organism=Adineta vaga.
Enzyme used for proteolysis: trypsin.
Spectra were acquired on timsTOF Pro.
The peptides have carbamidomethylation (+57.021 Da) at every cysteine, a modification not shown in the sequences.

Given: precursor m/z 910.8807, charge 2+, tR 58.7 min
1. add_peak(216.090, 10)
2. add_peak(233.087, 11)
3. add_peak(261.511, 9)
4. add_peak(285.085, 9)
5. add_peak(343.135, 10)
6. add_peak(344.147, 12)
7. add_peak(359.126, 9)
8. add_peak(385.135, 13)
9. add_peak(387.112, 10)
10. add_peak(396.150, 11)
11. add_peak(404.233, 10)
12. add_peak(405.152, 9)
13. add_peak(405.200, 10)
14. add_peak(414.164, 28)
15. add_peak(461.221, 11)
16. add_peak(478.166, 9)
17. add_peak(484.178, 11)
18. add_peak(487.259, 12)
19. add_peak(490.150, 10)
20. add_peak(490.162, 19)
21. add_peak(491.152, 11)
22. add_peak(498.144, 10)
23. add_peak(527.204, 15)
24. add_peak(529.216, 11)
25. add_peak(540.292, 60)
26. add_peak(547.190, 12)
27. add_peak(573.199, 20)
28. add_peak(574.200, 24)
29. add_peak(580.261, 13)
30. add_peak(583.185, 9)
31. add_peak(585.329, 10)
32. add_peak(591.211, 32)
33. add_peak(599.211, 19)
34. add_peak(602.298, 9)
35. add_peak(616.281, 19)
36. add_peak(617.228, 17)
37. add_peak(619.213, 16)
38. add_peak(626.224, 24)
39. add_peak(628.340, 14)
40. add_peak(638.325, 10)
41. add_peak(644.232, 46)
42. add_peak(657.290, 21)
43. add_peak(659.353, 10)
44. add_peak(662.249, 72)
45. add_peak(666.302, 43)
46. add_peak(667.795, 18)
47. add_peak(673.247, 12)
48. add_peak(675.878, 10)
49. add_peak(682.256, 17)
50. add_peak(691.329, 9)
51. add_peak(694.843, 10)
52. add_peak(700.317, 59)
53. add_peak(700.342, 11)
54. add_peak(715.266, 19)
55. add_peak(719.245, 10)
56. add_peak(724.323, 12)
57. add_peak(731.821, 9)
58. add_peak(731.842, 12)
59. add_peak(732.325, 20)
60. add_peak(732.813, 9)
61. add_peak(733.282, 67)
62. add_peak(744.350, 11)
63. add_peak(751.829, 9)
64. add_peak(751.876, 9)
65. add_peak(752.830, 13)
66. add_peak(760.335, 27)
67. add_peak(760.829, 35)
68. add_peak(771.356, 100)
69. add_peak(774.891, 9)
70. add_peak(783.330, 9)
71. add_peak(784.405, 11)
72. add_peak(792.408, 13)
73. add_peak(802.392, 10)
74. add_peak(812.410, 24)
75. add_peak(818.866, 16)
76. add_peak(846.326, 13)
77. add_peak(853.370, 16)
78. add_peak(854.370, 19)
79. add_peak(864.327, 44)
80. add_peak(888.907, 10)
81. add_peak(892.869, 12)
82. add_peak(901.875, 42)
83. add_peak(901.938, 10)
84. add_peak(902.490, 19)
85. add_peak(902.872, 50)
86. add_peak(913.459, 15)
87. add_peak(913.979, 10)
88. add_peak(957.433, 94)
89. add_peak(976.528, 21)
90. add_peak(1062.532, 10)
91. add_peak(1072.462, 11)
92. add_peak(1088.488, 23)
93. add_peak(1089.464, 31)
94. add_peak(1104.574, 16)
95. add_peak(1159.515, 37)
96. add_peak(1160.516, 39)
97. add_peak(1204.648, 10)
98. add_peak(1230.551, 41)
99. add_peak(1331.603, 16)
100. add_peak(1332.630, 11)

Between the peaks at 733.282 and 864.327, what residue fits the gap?
The observed gap, 131.045, agrees with the residue mass of methionine (M), 131.040.

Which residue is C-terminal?
R, arginine.

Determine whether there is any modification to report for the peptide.
No, there is none to report.

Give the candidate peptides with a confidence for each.
DADGMTAAMWACHLDR
ID confidence: very strong, 99%
Could also be: none in contention

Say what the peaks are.
  359.126 b4
  490.162 b5
  540.292 y4
  573.199 b6-18
  580.261 y9(2+)
  591.211 b6
  644.232 b7-18
  657.290 y11-18(2+)
  662.249 b7
  666.302 y11(2+)
  700.317 y5
  715.266 b8-18
  731.821 y12(2+)
  733.282 b8
  751.829 y13-17(2+)
  760.335 y13(2+)
  771.356 y6
  846.326 b9-18
  853.370 y15(2+)
  864.327 b9
  901.875 precursor-18(2+)
  957.433 y7
  1088.488 y8
  1159.515 y9
  1160.516 y9 M+1
  1230.551 y10
  1331.603 y11

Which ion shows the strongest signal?
mz=771.356; ion=y6; description=the last 6 residues (ACHLDR), charge 1+

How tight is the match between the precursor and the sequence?
We calculate m/z 910.8793, so the error is +1.6 ppm.